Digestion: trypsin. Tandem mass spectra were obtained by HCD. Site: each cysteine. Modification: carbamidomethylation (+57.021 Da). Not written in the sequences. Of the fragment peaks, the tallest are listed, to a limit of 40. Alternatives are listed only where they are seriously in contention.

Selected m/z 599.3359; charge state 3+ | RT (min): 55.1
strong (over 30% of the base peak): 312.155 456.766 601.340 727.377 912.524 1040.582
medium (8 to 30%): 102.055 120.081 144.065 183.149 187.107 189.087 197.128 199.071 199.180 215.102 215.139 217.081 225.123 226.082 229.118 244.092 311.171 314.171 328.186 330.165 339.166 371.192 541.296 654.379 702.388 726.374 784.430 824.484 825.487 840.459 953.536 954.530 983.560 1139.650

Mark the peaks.
y5 at 601.34, y6 at 702.39, y8 at 912.52, y8²⁺ at 456.77, y9 at 983.56, y10 at 1040.58, y11 at 1139.65, b2 at 217.08, b3 at 330.17, b2-H2O at 199.07, b3-H2O at 312.16, a2 at 189.09, int DV-CO at 187.11, int TI-H2O at 197.13, int DV at 215.10, int TI at 215.14, int ID at 229.12, int DVV at 314.17, int IDV at 328.19, int DVVG at 371.19

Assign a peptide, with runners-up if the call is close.
DTIIDVVGAPLTPNSRK (firm, 99%)

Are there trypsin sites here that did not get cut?
No cut occurred after R16, so the count is 1.

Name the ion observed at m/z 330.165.
m/z 330.165 represents b3, namely the first 3 residues (DTI), charge 1+.

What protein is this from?
DNA methyltransferase 1-associated protein 1 (DMAP1, Q9NPF5), residues 434 to 450.

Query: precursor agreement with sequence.
From the calculated m/z, 599.3353, an error of +1.1 ppm follows.